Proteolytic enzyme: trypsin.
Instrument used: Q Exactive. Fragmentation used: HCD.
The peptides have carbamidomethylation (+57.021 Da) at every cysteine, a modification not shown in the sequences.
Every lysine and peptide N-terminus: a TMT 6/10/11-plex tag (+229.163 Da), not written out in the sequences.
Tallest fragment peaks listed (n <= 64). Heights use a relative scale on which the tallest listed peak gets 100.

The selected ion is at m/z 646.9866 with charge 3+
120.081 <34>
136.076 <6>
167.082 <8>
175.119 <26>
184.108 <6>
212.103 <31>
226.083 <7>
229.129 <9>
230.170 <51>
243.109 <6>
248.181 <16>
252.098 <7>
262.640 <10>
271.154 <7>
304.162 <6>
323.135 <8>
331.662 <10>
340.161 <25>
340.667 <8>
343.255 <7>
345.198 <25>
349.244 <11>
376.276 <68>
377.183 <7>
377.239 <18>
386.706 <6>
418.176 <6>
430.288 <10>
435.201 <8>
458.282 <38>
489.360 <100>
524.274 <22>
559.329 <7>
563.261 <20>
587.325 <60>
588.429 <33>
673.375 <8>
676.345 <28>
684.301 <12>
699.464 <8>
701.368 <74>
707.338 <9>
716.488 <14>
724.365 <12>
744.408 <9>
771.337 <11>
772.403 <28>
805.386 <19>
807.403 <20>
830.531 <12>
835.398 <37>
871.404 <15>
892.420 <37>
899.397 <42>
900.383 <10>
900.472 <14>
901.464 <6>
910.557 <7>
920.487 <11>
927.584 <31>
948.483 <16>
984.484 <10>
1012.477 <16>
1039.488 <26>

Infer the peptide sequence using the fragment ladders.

From precursor m/z 646.9866 and charge 3+, the neutral mass comes to 1937.938 Da.

y series, read from the C-terminus, beginning at water plus a proton (19.018):
y1 175.119: +156.101 = R
y2 304.162: +129.043 = E
y3 435.201: +131.039 = M
y4 563.261: +128.060 = Q
y5 676.345: +113.084 = L/I
y6 805.386: +129.041 = E
y7 892.420: +87.034 = S
y8 1039.488: +147.068 = F
From the last y ion to the whole peptide (MH+): 899.46 = residues left unassigned

b series | from N-terminus | start H+ (1.007):
b1 345.198: +344.191 = D with the terminal +229.16
b2 458.282: +113.084 = L/I
b3 587.325: +129.043 = E
b4 701.368: +114.043 = N
b5 772.403: +71.035 = A

Between the cleavages of b 772.403 and y 1039.488, by the precursor mass: 128.06 = Q

Sequence matched: DLENAQFSEIQMER (theoretical mass 1937.936 Da). These steps cannot tell L from I.

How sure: firm, 99%
Fragment matches:
m/z 175.12: y1 +R
m/z 304.16: y2 +E
m/z 435.20: y3 +M
m/z 563.26: y4 +Q
m/z 676.35: y5 +I
m/z 805.39: y6 +E
m/z 892.42: y7 +S
m/z 1039.49: y8 +F
m/z 345.20: b1 +D
m/z 458.28: b2 +L
m/z 587.33: b3 +E
m/z 701.37: b4 +N
m/z 772.40: b5 +A
m/z 418.18: y3-NH3
m/z 430.29: a2
m/z 559.33: a3
m/z 673.38: a4
m/z 744.41: a5
m/z 120.08: imm(F)
m/z 230.17: tag ion
Probable second peptide in the scan: FM(+15.99)CSQLPNQVLK/3 at m/z 647.02, with y1 376.28, y2 489.36, b2 524.27, y3 588.43, b3 684.30, y4 716.49, b4 771.34, y5 830.53, b5 899.40, y6 927.58, b6 1012.48